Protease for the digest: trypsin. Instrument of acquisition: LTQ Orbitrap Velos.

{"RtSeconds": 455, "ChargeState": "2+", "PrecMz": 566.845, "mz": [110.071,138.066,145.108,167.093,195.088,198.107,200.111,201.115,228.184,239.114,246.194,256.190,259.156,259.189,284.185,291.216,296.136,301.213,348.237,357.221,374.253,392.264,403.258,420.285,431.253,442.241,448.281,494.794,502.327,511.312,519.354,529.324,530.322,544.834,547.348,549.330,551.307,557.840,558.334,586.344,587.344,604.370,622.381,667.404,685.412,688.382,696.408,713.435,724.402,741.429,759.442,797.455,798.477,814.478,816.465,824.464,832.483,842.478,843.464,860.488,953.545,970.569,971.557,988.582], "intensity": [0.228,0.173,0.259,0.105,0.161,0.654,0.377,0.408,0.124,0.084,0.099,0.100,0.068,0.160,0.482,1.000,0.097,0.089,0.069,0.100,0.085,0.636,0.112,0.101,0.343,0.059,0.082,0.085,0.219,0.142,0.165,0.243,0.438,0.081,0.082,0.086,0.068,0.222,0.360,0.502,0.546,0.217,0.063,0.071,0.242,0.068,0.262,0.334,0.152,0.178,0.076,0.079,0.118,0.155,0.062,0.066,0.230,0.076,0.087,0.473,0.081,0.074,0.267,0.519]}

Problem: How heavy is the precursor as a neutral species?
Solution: 1131.675 Da, where the mass equals 2 times (m/z − 1.00728).

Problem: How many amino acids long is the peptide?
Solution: Length: 7 residues.

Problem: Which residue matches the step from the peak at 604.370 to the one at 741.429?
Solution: Delta = 137.059; match: histidine (H) (residue mass 137.059).

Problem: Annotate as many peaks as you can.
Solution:
110.071	imm(H)
145.108	intact tag
167.093	int GH-CO
195.088	int GH
239.114	int HT
291.216	y1
296.136	int GHT
301.213	b1
374.253	y2-H2O
392.264	y2
420.285	a2
431.253	b2-NH3
448.281	b2
511.312	y3-H2O
519.354	a3
529.324	y3
530.322	b3-NH3
547.348	b3
557.840	precursor-H2O^2
558.334	precursor-NH3^2
586.344	y4
587.344	b4-NH3
604.370	b4
667.404	y5-H2O
685.412	y5
713.435	a5
724.402	b5-NH3
741.429	b5
814.478	y6-H2O
824.464	b6-H2O
832.483	y6
842.478	b6

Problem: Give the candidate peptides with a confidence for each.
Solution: [+144.1021]-RFVGHTK[+144.1021], 0.99

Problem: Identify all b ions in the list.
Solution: b1, b2, b3, b4, b5 and b6.

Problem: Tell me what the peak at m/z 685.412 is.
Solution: The peak at m/z 685.412 is the ion y5, which here means the last 5 residues (VGHTK), charge 1+.

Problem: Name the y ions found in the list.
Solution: y1, y2, y3, y4, y5 and y6.